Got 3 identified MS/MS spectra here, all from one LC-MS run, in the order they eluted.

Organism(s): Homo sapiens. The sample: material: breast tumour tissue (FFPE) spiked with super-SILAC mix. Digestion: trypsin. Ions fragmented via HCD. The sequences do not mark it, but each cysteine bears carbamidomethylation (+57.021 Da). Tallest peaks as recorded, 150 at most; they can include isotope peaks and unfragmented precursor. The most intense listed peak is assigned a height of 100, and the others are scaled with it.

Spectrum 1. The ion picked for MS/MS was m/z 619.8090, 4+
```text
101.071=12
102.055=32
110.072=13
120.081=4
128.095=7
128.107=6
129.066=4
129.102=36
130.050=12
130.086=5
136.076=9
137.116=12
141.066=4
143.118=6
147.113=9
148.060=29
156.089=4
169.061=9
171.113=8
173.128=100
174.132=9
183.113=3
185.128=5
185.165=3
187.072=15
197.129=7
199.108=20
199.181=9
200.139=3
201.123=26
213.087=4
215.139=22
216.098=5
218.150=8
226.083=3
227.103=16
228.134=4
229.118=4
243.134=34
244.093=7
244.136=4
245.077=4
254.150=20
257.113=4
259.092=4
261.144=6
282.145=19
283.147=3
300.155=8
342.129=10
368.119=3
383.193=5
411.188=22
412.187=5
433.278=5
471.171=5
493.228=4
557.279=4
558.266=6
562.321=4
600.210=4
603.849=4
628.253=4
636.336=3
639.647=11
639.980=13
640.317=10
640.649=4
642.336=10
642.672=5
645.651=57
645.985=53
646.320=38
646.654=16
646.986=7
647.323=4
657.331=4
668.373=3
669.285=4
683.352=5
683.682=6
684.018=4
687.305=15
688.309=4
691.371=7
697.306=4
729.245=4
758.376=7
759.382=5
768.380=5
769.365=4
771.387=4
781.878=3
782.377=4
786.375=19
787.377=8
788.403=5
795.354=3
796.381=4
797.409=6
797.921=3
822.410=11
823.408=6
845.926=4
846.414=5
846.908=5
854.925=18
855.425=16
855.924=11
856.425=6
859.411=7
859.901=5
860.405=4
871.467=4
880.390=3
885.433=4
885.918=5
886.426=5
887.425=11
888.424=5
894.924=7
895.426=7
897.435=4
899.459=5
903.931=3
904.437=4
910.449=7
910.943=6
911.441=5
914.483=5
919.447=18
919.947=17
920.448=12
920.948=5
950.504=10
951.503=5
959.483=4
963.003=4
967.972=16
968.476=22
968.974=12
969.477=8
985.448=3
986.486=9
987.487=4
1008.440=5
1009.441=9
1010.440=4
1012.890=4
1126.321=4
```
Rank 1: EGLELPEDEEEKKKMEESKAK
Conf.: confident
Elemental formula: C104H174N26O41S
Species: Homo sapiens
Peaks accounted for: y1 147.11, y2 218.15, y4 433.28, y5 562.32, y6 691.37, y7 822.41, y8 950.50, y10 2+ 603.85, y11 2+ 668.37, y13 2+ 797.41, y14 2+ 854.93, y15 2+ 919.45, y16 2+ 967.97, y16 3+ 645.65, y17 3+ 683.35, b2 187.07, b3 300.16, b7 768.38, y1-H2O 129.10, y1-NH3 130.09, y2-H2O 200.14, y2-NH3 201.12, y13-H2O 2+ 788.40, y14-H2O 2+ 845.93, y14-NH3 2+ 846.41, y15-H2O 2+ 910.45, b2-H2O 169.06, b3-H2O 282.15, b4-H2O 411.19, a1 102.06, int(PED) 342.13, int(PEDE) 471.17, b3-H2O M+1 283.15, b4-H2O M+1 412.19, y16 3+ M+1 645.99, y16 3+ M+2 646.32, y16 3+ M+3 646.65, y17 3+ M+1 683.68, y17 3+ M+2 684.02, y7 M+1 823.41, y14 2+ M+1 855.43, y14 2+ M+2 855.92, y14 2+ M+3 856.43, y15-H2O 2+ M+1 910.94, y15-H2O 2+ M+2 911.44, y15 2+ M+1 919.95, y15 2+ M+2 920.45, y15 2+ M+3 920.95, y8 M+1 951.50, y16 2+ M+1 968.48, y16 2+ M+2 968.97, y16 2+ M+3 969.48

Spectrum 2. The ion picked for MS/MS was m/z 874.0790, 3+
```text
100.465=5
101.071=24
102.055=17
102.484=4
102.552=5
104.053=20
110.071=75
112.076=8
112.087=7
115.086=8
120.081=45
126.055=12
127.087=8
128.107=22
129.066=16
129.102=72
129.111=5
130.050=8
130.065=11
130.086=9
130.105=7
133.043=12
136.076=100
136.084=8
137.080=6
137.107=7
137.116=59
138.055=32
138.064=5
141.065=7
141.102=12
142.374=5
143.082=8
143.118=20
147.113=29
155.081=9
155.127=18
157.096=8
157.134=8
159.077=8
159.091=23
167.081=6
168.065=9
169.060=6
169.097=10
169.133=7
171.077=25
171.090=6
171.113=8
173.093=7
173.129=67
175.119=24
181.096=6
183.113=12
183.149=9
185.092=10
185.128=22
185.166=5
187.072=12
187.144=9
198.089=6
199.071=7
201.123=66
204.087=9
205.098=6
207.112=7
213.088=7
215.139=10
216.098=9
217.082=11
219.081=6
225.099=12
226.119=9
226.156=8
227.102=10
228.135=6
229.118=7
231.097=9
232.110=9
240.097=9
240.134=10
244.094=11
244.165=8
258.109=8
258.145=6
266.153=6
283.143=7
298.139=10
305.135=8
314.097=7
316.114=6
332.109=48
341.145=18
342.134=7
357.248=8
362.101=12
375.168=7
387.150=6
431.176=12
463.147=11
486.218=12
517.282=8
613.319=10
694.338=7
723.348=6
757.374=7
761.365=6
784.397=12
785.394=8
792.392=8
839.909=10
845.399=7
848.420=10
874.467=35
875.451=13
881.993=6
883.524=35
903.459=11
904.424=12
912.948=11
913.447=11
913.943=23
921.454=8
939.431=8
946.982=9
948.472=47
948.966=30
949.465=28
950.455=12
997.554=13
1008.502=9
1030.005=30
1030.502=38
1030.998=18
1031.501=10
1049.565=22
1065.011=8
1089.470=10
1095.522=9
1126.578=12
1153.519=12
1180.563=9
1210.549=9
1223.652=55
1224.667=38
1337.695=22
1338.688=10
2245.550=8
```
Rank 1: VTDDMYAEQTENPENPLRCPIK
Conf.: confident
Elemental formula: C110H174N30O40S2
Species: Homo sapiens
Peaks accounted for: y1 147.11, y3 357.25, y4 517.28, y7 883.52, y8 997.55, y10 1223.65, y11 1337.70, y13 2+ 784.40, y14 2+ 848.42, y15 2+ 912.95, y16 2+ 948.47, y17 2+ 1030.01, y18 2+ 1095.52, y20 2+ 1210.55, b2 201.12, b4 431.18, y1-H2O 129.10, y1-NH3 130.09, y14-NH3 2+ 839.91, y15-NH3 2+ 904.42, b2-H2O 183.11, b3-H2O 298.14, a2 173.13, int(TDD-H2O) 314.10, int(TDD) 332.11, int(ENP) 341.15, int(DDM) 362.10, int(TDDM) 463.15, imm(Q) 101.07, imm(E) 102.06, imm(M) 104.05, imm(R-NH3) 112.09, imm(C(cam)) 133.04, imm(Y) 136.08, imm(Y) M+1 137.08, y15 2+ M+1 913.45, y15 2+ M+2 913.94, y16 2+ M+1 948.97, y16 2+ M+2 949.47, y17 2+ M+1 1030.50, y17 2+ M+2 1031.00, y17 2+ M+3 1031.50, y11 M+1 1338.69

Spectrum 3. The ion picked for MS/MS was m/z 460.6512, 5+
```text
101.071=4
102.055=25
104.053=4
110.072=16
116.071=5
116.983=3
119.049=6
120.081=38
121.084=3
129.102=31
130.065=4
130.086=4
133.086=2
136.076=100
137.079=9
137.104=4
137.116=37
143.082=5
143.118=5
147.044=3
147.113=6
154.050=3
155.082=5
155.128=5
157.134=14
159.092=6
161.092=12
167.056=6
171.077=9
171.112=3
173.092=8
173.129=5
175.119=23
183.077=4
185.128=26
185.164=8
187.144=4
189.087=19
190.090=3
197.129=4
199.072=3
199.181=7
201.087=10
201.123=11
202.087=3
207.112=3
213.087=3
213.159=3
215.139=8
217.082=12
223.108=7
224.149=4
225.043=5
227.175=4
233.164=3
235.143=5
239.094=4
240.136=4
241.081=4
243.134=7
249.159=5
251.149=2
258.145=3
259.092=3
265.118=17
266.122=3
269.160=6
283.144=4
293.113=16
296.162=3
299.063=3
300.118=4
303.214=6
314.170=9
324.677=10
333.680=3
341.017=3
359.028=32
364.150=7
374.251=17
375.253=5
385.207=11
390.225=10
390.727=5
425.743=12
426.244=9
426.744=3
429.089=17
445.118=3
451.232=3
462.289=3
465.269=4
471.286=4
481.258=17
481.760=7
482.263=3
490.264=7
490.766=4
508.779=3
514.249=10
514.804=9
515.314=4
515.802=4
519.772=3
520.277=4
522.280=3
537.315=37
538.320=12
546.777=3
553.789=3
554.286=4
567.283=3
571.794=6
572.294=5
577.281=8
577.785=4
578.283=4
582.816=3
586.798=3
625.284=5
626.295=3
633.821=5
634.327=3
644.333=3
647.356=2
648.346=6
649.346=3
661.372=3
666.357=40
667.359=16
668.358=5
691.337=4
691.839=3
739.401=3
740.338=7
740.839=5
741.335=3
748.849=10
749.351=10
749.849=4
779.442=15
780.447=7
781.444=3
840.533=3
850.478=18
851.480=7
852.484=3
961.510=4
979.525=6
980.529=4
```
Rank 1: TSEEEKKLLVYEALEYAKR
Conf.: confident
Elemental formula: C103H167N25O34
Species: Homo sapiens
Peaks accounted for: y1 175.12, y2 303.21, y3 374.25, y4 537.32, y4 2+ 269.16, y5 666.36, y5 2+ 333.68, y6 779.44, y6 2+ 390.23, y7 850.48, y7 2+ 425.74, y8 979.53, y8 2+ 490.26, y9 2+ 571.79, y16 3+ 661.37, b2 189.09, y5-H2O 648.35, y5-H2O 2+ 324.68, y8-H2O 961.51, y8-H2O 2+ 481.26, b2-H2O 171.08, b3-H2O 300.12, a2 161.09, int(EAL-H2O) 296.16, int(EAL) 314.17, int(YEA) 364.15, imm(E) 102.06, imm(Y) 136.08, imm(Y) M+1 137.08, b2 M+1 190.09, y3 M+1 375.25, y6 2+ M+1 390.73, y7 2+ M+1 426.24, y7 2+ M+2 426.74, y8-H2O 2+ M+1 481.76, y8-H2O 2+ M+2 482.26, y8 2+ M+1 490.77, y4 M+1 538.32, y9 2+ M+1 572.29, y5-H2O M+1 649.35, y5 M+1 667.36, y5 M+2 668.36, y6 M+1 780.45, y6 M+2 781.44, y7 M+1 851.48, y7 M+2 852.48, y8 M+1 980.53